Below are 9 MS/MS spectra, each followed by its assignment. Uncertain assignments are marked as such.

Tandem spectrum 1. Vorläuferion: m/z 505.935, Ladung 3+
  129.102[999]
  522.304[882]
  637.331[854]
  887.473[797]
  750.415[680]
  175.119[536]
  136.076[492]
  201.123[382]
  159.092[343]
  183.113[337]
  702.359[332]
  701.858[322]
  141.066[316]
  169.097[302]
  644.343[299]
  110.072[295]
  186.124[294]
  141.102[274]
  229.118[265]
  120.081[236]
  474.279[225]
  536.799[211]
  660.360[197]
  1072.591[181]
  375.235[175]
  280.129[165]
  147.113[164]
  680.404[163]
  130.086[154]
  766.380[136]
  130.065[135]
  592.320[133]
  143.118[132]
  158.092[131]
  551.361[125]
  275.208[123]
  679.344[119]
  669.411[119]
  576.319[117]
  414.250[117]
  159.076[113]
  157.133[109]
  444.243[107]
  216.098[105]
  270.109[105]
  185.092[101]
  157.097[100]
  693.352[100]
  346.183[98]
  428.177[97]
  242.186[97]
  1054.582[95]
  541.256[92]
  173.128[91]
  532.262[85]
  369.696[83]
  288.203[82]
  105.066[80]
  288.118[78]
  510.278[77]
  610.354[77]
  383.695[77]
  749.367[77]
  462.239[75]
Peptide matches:
1. LDSQK(cam)HIDFSLR [medium]
Assigned peaks:
  129.102[999] [unassigned]
  522.304[882] [y4]
  637.331[854] [y5]
  887.473[797] [y7]
  750.415[680] [y6]
  175.119[536] [y1]
  136.076[492] [unassigned]
  201.123[382] [a2]
  159.092[343] [unassigned]
  183.113[337] [unassigned]
  702.359[332] [y11^2 13C]
  701.858[322] [y11^2]
  141.066[316] [unassigned]
  169.097[302] [unassigned]
  644.343[299] [y10^2]
  110.072[295] [imm. H]
  186.124[294] [unassigned]
  141.102[274] [unassigned]
  229.118[265] [b2]
  120.081[236] [imm. F]
  474.279[225] [unassigned]
  536.799[211] [y8^2]
  660.360[197] [unassigned]
  1072.591[181] [y8]
  375.235[175] [y3]
  280.129[165] [unassigned]
  147.113[164] [unassigned]
  680.404[163] [unassigned]
  130.086[154] [unassigned]
  766.380[136] [b6]
  130.065[135] [unassigned]
  592.320[133] [y9-NH3^2]
  143.118[132] [unassigned]
  158.092[131] [y1-NH3]
  551.361[125] [unassigned]
  275.208[123] [unassigned]
  679.344[119] [unassigned]
  669.411[119] [unassigned]
  576.319[117] [unassigned]
  414.250[117] [unassigned]
  159.076[113] [unassigned]
  157.133[109] [unassigned]
  444.243[107] [y7^2]
  216.098[105] [int(SQ)]
  270.109[105] [unassigned]
  185.092[101] [unassigned]
  157.097[100] [unassigned]
  693.352[100] [unassigned]
  346.183[98] [unassigned]
  428.177[97] [unassigned]
  242.186[97] [unassigned]
  1054.582[95] [y8-H2O]
  541.256[92] [unassigned]
  173.128[91] [unassigned]
  532.262[85] [unassigned]
  369.696[83] [unassigned]
  288.203[82] [y2]
  105.066[80] [unassigned]
  288.118[78] [unassigned]
  510.278[77] [unassigned]
  610.354[77] [unassigned]
  383.695[77] [b6^2]
  749.367[77] [unassigned]
  462.239[75] [unassigned]

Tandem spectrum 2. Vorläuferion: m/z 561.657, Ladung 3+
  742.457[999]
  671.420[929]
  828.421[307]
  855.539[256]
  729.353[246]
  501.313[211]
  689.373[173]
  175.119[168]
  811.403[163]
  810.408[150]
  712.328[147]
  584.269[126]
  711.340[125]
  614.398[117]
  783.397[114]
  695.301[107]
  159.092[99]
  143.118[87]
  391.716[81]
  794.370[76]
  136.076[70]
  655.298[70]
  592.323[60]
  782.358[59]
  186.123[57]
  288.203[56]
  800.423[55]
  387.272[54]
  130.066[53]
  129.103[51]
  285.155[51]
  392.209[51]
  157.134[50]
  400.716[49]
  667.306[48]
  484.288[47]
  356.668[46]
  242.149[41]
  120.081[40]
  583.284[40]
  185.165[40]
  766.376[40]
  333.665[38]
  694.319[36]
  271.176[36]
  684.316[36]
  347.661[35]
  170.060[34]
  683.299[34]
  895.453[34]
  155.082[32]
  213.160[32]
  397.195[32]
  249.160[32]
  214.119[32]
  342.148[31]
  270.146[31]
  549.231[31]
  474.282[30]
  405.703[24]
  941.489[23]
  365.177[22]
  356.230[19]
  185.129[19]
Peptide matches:
1. (cam)-QATKDAGVIAGLNVLR [low]
2. QATK(cam)DAGVIAGLNVLR [very low]
3. QATKD(cam)AGVIAGLNVLR [very low]
Same sequence; the site is what is uncertain.
Assigned peaks (best match):
  742.457[999] [y7]
  671.420[929] [y6]
  828.421[307] [b8]
  855.539[256] [y8]
  729.353[246] [b7]
  501.313[211] [y4]
  689.373[173] [b14-H2O^2]
  175.119[168] [y1]
  811.403[163] [unassigned]
  810.408[150] [b8-H2O]
  712.328[147] [b7-NH3]
  584.269[126] [b5-NH3]
  711.340[125] [b7-H2O]
  614.398[117] [y5]
  783.397[114] [unassigned]
  695.301[107] [unassigned]
  159.092[99] [unassigned]
  143.118[87] [unassigned]
  391.716[81] [unassigned]
  794.370[76] [unassigned]
  136.076[70] [unassigned]
  655.298[70] [b6-NH3]
  592.323[60] [unassigned]
  782.358[59] [unassigned]
  186.123[57] [int(NV-CO)]
  288.203[56] [y2]
  800.423[55] [a8]
  387.272[54] [y3]
  130.066[53] [unassigned]
  129.103[51] [unassigned]
  285.155[51] [int(GLN)]
  392.209[51] [unassigned]
  157.134[50] [int(IA-CO)]
  400.716[49] [unassigned]
  667.306[48] [unassigned]
  484.288[47] [y4-NH3]
  356.668[46] [b7-NH3^2]
  242.149[41] [int(IAG)]
  120.081[40] [unassigned]
  583.284[40] [b5-H2O]
  185.165[40] [int(VI-CO)]
  766.376[40] [unassigned]
  333.665[38] [unassigned]
  694.319[36] [unassigned]
  271.176[36] [y2-NH3]
  684.316[36] [unassigned]
  347.661[35] [unassigned]
  170.060[34] [unassigned]
  683.299[34] [unassigned]
  895.453[34] [unassigned]
  155.082[32] [unassigned]
  213.160[32] [int(VI)]
  397.195[32] [unassigned]
  249.160[32] [unassigned]
  214.119[32] [int(NV)]
  342.148[31] [unassigned]
  270.146[31] [unassigned]
  549.231[31] [unassigned]
  474.282[30] [unassigned]
  405.703[24] [unassigned]
  941.489[23] [unassigned]
  365.177[22] [b7^2]
  356.230[19] [unassigned]
  185.129[19] [int(IA)]

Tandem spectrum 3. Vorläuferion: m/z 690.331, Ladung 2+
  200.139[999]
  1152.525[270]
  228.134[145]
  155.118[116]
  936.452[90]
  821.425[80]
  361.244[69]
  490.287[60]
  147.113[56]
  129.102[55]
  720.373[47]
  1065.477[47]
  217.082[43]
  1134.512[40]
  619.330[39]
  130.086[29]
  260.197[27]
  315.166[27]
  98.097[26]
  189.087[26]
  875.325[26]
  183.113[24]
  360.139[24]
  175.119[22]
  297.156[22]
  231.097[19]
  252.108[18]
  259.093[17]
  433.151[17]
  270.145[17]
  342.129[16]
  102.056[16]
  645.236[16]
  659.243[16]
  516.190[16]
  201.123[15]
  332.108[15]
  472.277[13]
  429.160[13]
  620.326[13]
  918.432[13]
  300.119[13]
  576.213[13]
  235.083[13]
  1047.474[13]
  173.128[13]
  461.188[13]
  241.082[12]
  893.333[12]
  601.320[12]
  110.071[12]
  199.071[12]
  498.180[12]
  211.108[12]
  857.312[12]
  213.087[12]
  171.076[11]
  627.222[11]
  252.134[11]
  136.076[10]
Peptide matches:
1. (cam)-GLSEDTTEETLK [medium]
Assigned peaks:
  200.139[999] [a2]
  1152.525[270] [y10]
  228.134[145] [b2]
  155.118[116] [unassigned]
  936.452[90] [y8]
  821.425[80] [y7]
  361.244[69] [y3]
  490.287[60] [y4]
  147.113[56] [y1]
  129.102[55] [y1-H2O]
  720.373[47] [y6]
  1065.477[47] [unassigned]
  217.082[43] [int(SE)]
  1134.512[40] [y10-H2O]
  619.330[39] [y5]
  130.086[29] [y1-NH3]
  260.197[27] [y2]
  315.166[27] [b3]
  98.097[26] [unassigned]
  189.087[26] [int(SE-CO)]
  875.325[26] [unassigned]
  183.113[24] [int(LS-H2O)]
  360.139[24] [int(TEE)]
  175.119[22] [unassigned]
  297.156[22] [b3-H2O]
  231.097[19] [int(TE)]
  252.108[18] [unassigned]
  259.093[17] [int(EE)]
  433.151[17] [unassigned]
  270.145[17] [unassigned]
  342.129[16] [int(TEE-H2O)]
  102.056[16] [imm. E]
  645.236[16] [unassigned]
  659.243[16] [unassigned]
  516.190[16] [unassigned]
  201.123[15] [int(LS)]
  332.108[15] [int(SED)]
  472.277[13] [y4-H2O]
  429.160[13] [unassigned]
  620.326[13] [unassigned]
  918.432[13] [unassigned]
  300.119[13] [unassigned]
  576.213[13] [unassigned]
  235.083[13] [unassigned]
  1047.474[13] [y9-H2O]
  173.128[13] [int(LS-CO)]
  461.188[13] [int(TTEE)]
  241.082[12] [int(EE-H2O)]
  893.333[12] [unassigned]
  601.320[12] [y5-H2O]
  110.071[12] [unassigned]
  199.071[12] [int(SE-H2O)]
  498.180[12] [unassigned]
  211.108[12] [unassigned]
  857.312[12] [unassigned]
  213.087[12] [int(TE-H2O)]
  171.076[11] [unassigned]
  627.222[11] [unassigned]
  252.134[11] [unassigned]
  136.076[10] [unassigned]

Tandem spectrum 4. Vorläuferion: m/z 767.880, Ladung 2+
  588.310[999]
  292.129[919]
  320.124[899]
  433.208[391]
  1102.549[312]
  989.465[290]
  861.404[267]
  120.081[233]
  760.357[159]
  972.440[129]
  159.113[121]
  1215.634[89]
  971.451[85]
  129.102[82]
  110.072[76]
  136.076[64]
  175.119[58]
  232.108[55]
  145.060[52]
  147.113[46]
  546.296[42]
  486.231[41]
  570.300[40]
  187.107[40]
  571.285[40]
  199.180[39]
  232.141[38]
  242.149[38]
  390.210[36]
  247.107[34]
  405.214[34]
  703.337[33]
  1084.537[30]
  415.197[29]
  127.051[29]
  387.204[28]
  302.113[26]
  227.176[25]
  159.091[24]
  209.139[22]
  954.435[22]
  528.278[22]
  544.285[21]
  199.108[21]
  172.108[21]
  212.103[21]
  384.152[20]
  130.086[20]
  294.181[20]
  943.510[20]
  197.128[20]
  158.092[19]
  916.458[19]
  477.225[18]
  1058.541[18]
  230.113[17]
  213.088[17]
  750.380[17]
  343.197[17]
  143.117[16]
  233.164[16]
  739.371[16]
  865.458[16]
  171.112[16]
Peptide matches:
1. (cam)-DFIIQTGDPTGTGR [low]
2. D(cam)FIIQTGDPTGTGR [very low]
Same sequence; the site is what is uncertain.
Assigned peaks (best match):
  588.310[999] [y6]
  292.129[919] [a2]
  320.124[899] [b2]
  433.208[391] [b3]
  1102.549[312] [y11]
  989.465[290] [y10]
  861.404[267] [y9]
  120.081[233] [imm. F]
  760.357[159] [y8]
  972.440[129] [y10-NH3]
  159.113[121] [unassigned]
  1215.634[89] [y12]
  971.451[85] [y10-H2O]
  129.102[82] [unassigned]
  110.072[76] [unassigned]
  136.076[64] [unassigned]
  175.119[58] [y1]
  232.108[55] [unassigned]
  145.060[52] [a1]
  147.113[46] [unassigned]
  546.296[42] [b4]
  486.231[41] [y10-H2O^2]
  570.300[40] [y6-H2O]
  187.107[40] [unassigned]
  571.285[40] [y6-NH3]
  199.180[39] [int(II-CO)]
  232.141[38] [y2]
  242.149[38] [int(IQ)]
  390.210[36] [y4]
  247.107[34] [unassigned]
  405.214[34] [a3]
  703.337[33] [y7]
  1084.537[30] [y11-H2O]
  415.197[29] [b3-H2O]
  127.051[29] [unassigned]
  387.204[28] [unassigned]
  302.113[26] [b2-H2O]
  227.176[25] [int(II)]
  159.091[24] [unassigned]
  209.139[22] [unassigned]
  954.435[22] [unassigned]
  528.278[22] [b4-H2O]
  544.285[21] [unassigned]
  199.108[21] [int(PT)]
  172.108[21] [unassigned]
  212.103[21] [int(QT-H2O)]
  384.152[20] [unassigned]
  130.086[20] [unassigned]
  294.181[20] [unassigned]
  943.510[20] [unassigned]
  197.128[20] [unassigned]
  158.092[19] [y1-NH3]
  916.458[19] [unassigned]
  477.225[18] [unassigned]
  1058.541[18] [unassigned]
  230.113[17] [int(QT)]
  213.088[17] [int(DP)]
  750.380[17] [unassigned]
  343.197[17] [int(IQT)]
  143.117[16] [unassigned]
  233.164[16] [unassigned]
  739.371[16] [unassigned]
  865.458[16] [unassigned]
  171.112[16] [int(PT-CO)]

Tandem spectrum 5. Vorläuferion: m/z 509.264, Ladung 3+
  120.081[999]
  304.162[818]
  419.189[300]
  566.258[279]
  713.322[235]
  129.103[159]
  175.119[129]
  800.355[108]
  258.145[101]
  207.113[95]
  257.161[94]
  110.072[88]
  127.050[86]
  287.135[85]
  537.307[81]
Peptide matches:
1. VGNLGLATSFFN(deam)ER [fairly high]
Formula: C68H104N18O22; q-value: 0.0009; Order not fixed by the main ion series: V1-T8
Assigned peaks:
  120.081[999] [imm. F]
  304.162[818] [y2]
  419.189[300] [y3]
  566.258[279] [y4]
  713.322[235] [y5]
  129.103[159] [a2]
  175.119[129] [y1]
  800.355[108] [y6]
  258.145[101] [unassigned]
  207.113[95] [unassigned]
  257.161[94] [unassigned]
  110.072[88] [unassigned]
  127.050[86] [unassigned]
  287.135[85] [y2-NH3]
  537.307[81] [b6-NH3]

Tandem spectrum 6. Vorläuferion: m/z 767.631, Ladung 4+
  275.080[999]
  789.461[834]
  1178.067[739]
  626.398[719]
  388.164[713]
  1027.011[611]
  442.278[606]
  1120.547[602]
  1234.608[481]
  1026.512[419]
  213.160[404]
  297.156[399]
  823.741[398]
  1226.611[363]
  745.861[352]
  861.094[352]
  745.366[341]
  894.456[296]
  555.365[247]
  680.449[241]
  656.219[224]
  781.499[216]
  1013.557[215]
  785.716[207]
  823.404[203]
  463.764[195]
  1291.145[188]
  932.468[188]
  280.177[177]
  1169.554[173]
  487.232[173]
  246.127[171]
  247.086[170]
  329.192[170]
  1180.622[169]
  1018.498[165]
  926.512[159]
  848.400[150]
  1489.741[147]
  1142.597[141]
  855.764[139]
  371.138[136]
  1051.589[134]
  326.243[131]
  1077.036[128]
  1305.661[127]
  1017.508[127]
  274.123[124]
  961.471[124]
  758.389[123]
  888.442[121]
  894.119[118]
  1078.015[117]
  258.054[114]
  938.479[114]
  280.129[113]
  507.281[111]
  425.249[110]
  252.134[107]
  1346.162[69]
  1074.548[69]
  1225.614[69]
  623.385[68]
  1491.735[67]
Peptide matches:
1. NC(cam)IVLIDSTP(ox)YRQWYESHYALPLGR [low]
2. NC(cam)IVLIDSTPYRQW(ox)YESHYALPLGR [very low]
Same sequence; the site is what is uncertain.
Assigned peaks (best match):
  275.080[999] [b2]
  789.461[834] [y7]
  1178.067[739] [y19^2]
  626.398[719] [y6]
  388.164[713] [b3]
  1027.011[611] [y16^2 13C]
  442.278[606] [y4]
  1120.547[602] [y18^2]
  1234.608[481] [y20^2]
  1026.512[419] [y16^2]
  213.160[404] [int(IV)]
  297.156[399] [unassigned]
  823.741[398] [y20^3 13C]
  1226.611[363] [unassigned]
  745.861[352] [unassigned]
  861.094[352] [y21^3]
  745.366[341] [unassigned]
  894.456[296] [y22^3 13C]
  555.365[247] [y5]
  680.449[241] [unassigned]
  656.219[224] [unassigned]
  781.499[216] [unassigned]
  1013.557[215] [y9]
  785.716[207] [y19^3]
  823.404[203] [y20^3]
  463.764[195] [y8^2]
  1291.145[188] [y21^2]
  932.468[188] [unassigned]
  280.177[177] [unassigned]
  1169.554[173] [y19-NH3^2]
  487.232[173] [b4]
  246.127[171] [int(C(cam)I-CO)]
  247.086[170] [a2]
  329.192[170] [unassigned]
  1180.622[169] [unassigned]
  1018.498[165] [unassigned]
  926.512[159] [y8]
  848.400[150] [unassigned]
  1489.741[147] [unassigned]
  1142.597[141] [y10]
  855.764[139] [unassigned]
  371.138[136] [b3-NH3]
  1051.589[134] [unassigned]
  326.243[131] [int(IVL)]
  1077.036[128] [y17^2]
  1305.661[127] [y11]
  1017.508[127] [y16-H2O^2]
  274.123[124] [int(C(cam)I)]
  961.471[124] [y15-NH3^2]
  758.389[123] [unassigned]
  888.442[121] [y14^2]
  894.119[118] [y22^3]
  1078.015[117] [unassigned]
  258.054[114] [b2-NH3]
  938.479[114] [unassigned]
  280.129[113] [unassigned]
  507.281[111] [y9^2]
  425.249[110] [y4-NH3]
  252.134[107] [unassigned]
  1346.162[69] [unassigned]
  1074.548[69] [unassigned]
  1225.614[69] [y20-H2O^2]
  623.385[68] [unassigned]
  1491.735[67] [y12]

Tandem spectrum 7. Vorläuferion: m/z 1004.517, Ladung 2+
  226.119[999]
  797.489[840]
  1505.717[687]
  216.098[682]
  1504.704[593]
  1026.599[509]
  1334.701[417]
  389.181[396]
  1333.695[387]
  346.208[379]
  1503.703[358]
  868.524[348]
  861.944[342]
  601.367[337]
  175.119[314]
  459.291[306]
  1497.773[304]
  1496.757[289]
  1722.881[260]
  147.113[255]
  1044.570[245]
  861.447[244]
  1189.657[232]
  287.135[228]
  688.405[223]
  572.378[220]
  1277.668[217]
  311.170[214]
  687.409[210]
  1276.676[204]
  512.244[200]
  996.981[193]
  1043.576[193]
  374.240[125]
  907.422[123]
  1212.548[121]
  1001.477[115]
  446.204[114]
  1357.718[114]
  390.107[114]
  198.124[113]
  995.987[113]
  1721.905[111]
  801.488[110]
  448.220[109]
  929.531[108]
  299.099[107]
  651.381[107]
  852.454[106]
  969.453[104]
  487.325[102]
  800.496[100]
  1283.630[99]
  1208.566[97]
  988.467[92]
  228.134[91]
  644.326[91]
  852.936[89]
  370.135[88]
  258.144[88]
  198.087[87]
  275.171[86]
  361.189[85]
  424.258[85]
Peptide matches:
1. (cam)-TGAPQYGSYGTAPVNLNIK [medium]
Assigned peaks:
  226.119[999] [int(GAP)]
  797.489[840] [y7]
  1505.717[687] [unassigned]
  216.098[682] [b2]
  1504.704[593] [unassigned]
  1026.599[509] [y10]
  1334.701[417] [unassigned]
  389.181[396] [int(PQY)]
  1333.695[387] [unassigned]
  346.208[379] [unassigned]
  1503.703[358] [unassigned]
  868.524[348] [y8]
  861.944[342] [y16^2 13C]
  601.367[337] [y5]
  175.119[314] [unassigned]
  459.291[306] [unassigned]
  1497.773[304] [unassigned]
  1496.757[289] [unassigned]
  1722.881[260] [unassigned]
  147.113[255] [y1]
  1044.570[245] [unassigned]
  861.447[244] [y16^2]
  1189.657[232] [y11]
  287.135[228] [b3]
  688.405[223] [unassigned]
  572.378[220] [unassigned]
  1277.668[217] [unassigned]
  311.170[214] [int(PVN)]
  687.409[210] [unassigned]
  1276.676[204] [unassigned]
  512.244[200] [b5]
  996.981[193] [unassigned]
  1043.576[193] [unassigned]
  374.240[125] [y3]
  907.422[123] [unassigned]
  1212.548[121] [unassigned]
  1001.477[115] [unassigned]
  446.204[114] [int(PQYG)]
  1357.718[114] [unassigned]
  390.107[114] [unassigned]
  198.124[113] [unassigned]
  995.987[113] [unassigned]
  1721.905[111] [unassigned]
  801.488[110] [unassigned]
  448.220[109] [unassigned]
  929.531[108] [unassigned]
  299.099[107] [unassigned]
  651.381[107] [int(PVNLNI)]
  852.454[106] [unassigned]
  969.453[104] [unassigned]
  487.325[102] [y4]
  800.496[100] [unassigned]
  1283.630[99] [unassigned]
  1208.566[97] [unassigned]
  988.467[92] [unassigned]
  228.134[91] [unassigned]
  644.326[91] [unassigned]
  852.936[89] [y16-NH3^2]
  370.135[88] [unassigned]
  258.144[88] [unassigned]
  198.087[87] [b2-H2O]
  275.171[86] [unassigned]
  361.189[85] [unassigned]
  424.258[85] [int(PVNL)]

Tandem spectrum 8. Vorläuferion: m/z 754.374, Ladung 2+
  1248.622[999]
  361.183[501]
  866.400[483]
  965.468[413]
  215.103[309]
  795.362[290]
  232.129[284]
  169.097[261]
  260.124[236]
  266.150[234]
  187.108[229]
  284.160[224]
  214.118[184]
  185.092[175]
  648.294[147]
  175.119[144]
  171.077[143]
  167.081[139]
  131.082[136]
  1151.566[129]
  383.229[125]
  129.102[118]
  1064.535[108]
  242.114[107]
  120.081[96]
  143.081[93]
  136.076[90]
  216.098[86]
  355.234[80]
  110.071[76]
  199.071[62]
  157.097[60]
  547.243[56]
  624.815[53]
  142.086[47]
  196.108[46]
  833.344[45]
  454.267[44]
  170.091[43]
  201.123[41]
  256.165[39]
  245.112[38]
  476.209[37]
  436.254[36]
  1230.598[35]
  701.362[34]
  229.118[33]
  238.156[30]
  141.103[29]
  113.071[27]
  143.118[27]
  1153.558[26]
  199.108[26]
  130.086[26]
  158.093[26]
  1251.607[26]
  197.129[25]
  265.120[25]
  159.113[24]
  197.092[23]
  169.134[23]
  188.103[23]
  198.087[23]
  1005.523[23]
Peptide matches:
1. (cam)-TTPSVVAFTADGER [low]
Assigned peaks:
  1248.622[999] [y12]
  361.183[501] [y3]
  866.400[483] [y8]
  965.468[413] [y9]
  215.103[309] [unassigned]
  795.362[290] [y7]
  232.129[284] [a2]
  169.097[261] [int(SV-H2O)]
  260.124[236] [b2]
  266.150[234] [int(PSV-H2O)]
  187.108[229] [int(SV)]
  284.160[224] [int(PSV)]
  214.118[184] [unassigned]
  185.092[175] [int(PS)]
  648.294[147] [y6]
  175.119[144] [y1]
  171.077[143] [unassigned]
  167.081[139] [int(PS-H2O)]
  131.082[136] [a1]
  1151.566[129] [y11]
  383.229[125] [int(PSVV)]
  129.102[118] [unassigned]
  1064.535[108] [y10]
  242.114[107] [b2-H2O]
  120.081[96] [imm. F]
  143.081[93] [unassigned]
  136.076[90] [unassigned]
  216.098[86] [unassigned]
  355.234[80] [unassigned]
  110.071[76] [unassigned]
  199.071[62] [unassigned]
  157.097[60] [int(PS-CO)]
  547.243[56] [y5]
  624.815[53] [y12^2]
  142.086[47] [unassigned]
  196.108[46] [unassigned]
  833.344[45] [unassigned]
  454.267[44] [int(PSVVA)]
  170.091[43] [unassigned]
  201.123[41] [unassigned]
  256.165[39] [unassigned]
  245.112[38] [unassigned]
  476.209[37] [y4]
  436.254[36] [unassigned]
  1230.598[35] [unassigned]
  701.362[34] [unassigned]
  229.118[33] [unassigned]
  238.156[30] [unassigned]
  141.103[29] [unassigned]
  113.071[27] [unassigned]
  143.118[27] [unassigned]
  1153.558[26] [unassigned]
  199.108[26] [int(TP)]
  130.086[26] [unassigned]
  158.093[26] [y1-NH3]
  1251.607[26] [unassigned]
  197.129[25] [unassigned]
  265.120[25] [unassigned]
  159.113[24] [int(SV-CO)]
  197.092[23] [unassigned]
  169.134[23] [unassigned]
  188.103[23] [unassigned]
  198.087[23] [unassigned]
  1005.523[23] [unassigned]

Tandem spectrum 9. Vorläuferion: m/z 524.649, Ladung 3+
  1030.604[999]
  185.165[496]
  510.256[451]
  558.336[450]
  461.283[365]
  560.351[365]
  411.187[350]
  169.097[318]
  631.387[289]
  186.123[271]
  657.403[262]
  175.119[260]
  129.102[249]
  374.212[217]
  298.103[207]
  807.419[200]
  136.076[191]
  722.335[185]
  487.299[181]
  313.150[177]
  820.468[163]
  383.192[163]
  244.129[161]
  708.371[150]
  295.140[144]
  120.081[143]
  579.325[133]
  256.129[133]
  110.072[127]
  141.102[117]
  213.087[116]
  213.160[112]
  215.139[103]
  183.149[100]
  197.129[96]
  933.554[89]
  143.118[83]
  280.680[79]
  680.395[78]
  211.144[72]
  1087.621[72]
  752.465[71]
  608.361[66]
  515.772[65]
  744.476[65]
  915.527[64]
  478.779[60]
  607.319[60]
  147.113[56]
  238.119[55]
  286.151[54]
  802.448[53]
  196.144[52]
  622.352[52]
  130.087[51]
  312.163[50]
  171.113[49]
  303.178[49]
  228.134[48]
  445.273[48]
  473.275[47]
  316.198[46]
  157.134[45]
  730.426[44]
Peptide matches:
1. IVGSK(cam)PLYVALAQR [medium]
Assigned peaks:
  1030.604[999] [y9]
  185.165[496] [a2]
  510.256[451] [unassigned]
  558.336[450] [y5]
  461.283[365] [unassigned]
  560.351[365] [unassigned]
  411.187[350] [unassigned]
  169.097[318] [unassigned]
  631.387[289] [unassigned]
  186.123[271] [unassigned]
  657.403[262] [y6]
  175.119[260] [y1]
  129.102[249] [unassigned]
  374.212[217] [y3]
  298.103[207] [unassigned]
  807.419[200] [unassigned]
  136.076[191] [imm. Y]
  722.335[185] [unassigned]
  487.299[181] [y4]
  313.150[177] [unassigned]
  820.468[163] [y7]
  383.192[163] [unassigned]
  244.129[161] [int(VGS)]
  708.371[150] [unassigned]
  295.140[144] [unassigned]
  120.081[143] [unassigned]
  579.325[133] [unassigned]
  256.129[133] [unassigned]
  110.072[127] [unassigned]
  141.102[117] [unassigned]
  213.087[116] [unassigned]
  213.160[112] [b2]
  215.139[103] [unassigned]
  183.149[100] [unassigned]
  197.129[96] [unassigned]
  933.554[89] [y8]
  143.118[83] [unassigned]
  280.680[79] [unassigned]
  680.395[78] [y12^2]
  211.144[72] [unassigned]
  1087.621[72] [unassigned]
  752.465[71] [b7]
  608.361[66] [y10^2]
  515.772[65] [unassigned]
  744.476[65] [unassigned]
  915.527[64] [b8]
  478.779[60] [unassigned]
  607.319[60] [unassigned]
  147.113[56] [unassigned]
  238.119[55] [unassigned]
  286.151[54] [y2-NH3]
  802.448[53] [unassigned]
  196.144[52] [unassigned]
  622.352[52] [b6-NH3]
  130.087[51] [unassigned]
  312.163[50] [unassigned]
  171.113[49] [unassigned]
  303.178[49] [y2]
  228.134[48] [unassigned]
  445.273[48] [unassigned]
  473.275[47] [int(PLYV)]
  316.198[46] [unassigned]
  157.134[45] [unassigned]
  730.426[44] [unassigned]

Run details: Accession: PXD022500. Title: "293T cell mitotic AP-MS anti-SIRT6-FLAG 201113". Sample species: Homo sapiens. Recorded for this sample: strain: HEK293T; material: cells; treatment: paclitaxel (mitotic arrest); time: mitosis; medium: DMEM with 10% fetal bovine serum; extract: anti-FLAG immunoprecipitation, in-gel digest. Protease: trypsin. Run on Q Exactive HF, fragmented with HCD.